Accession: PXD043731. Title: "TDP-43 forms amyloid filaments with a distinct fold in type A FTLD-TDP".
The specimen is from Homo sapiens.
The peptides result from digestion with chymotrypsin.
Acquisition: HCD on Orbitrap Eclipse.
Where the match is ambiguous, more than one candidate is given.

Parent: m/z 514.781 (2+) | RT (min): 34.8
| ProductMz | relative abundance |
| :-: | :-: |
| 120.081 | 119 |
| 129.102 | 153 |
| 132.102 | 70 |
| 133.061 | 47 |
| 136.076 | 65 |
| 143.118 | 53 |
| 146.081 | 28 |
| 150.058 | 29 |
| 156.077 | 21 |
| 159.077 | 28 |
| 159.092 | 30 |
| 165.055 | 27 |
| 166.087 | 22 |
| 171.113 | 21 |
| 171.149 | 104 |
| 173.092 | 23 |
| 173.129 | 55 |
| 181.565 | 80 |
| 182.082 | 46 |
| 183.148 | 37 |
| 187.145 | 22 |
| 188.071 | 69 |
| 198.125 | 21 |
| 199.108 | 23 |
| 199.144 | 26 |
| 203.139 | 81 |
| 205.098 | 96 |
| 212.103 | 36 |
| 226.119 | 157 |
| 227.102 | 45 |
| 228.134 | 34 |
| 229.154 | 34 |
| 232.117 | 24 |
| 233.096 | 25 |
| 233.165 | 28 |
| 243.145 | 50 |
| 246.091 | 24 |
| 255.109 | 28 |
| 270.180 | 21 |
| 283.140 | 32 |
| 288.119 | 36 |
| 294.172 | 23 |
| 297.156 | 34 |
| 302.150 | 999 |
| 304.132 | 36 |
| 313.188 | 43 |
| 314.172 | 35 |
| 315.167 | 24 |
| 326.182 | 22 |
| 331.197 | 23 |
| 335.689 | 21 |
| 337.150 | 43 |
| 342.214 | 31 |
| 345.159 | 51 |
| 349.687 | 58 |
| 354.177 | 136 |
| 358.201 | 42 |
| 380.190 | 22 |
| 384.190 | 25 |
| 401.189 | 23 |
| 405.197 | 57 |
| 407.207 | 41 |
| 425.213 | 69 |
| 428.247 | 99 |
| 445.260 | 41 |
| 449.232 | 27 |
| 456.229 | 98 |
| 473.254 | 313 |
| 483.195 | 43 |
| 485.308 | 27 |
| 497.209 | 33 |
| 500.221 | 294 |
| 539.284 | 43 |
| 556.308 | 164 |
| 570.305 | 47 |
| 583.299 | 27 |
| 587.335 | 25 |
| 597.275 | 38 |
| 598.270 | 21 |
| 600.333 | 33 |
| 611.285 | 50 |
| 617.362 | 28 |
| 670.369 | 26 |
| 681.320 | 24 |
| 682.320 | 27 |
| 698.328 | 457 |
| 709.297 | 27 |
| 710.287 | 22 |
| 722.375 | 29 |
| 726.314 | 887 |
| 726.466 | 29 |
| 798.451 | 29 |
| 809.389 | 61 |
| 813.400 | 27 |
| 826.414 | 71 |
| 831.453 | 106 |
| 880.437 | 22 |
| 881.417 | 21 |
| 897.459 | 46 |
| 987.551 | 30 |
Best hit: KNMVPQQAL [99%]
PTMs: none
Molecular formula: C44H77N13O13S
Explained intensity: 19%
Bond coverage: 6 of 8
Labelled peaks:
132.102: y1
203.139: y2
331.197: y3
556.308: y5
243.145: b2
473.254: b4
570.305: b5
349.687: b6^2+
897.459: b8
449.232: b8^2+
313.188: y3-H2O
314.172: y3-NH3
539.284: y5-NH3
226.119: b2-NH3
456.229: b4-NH3
809.389: b7-NH3
880.437: b8-NH3
445.260: a4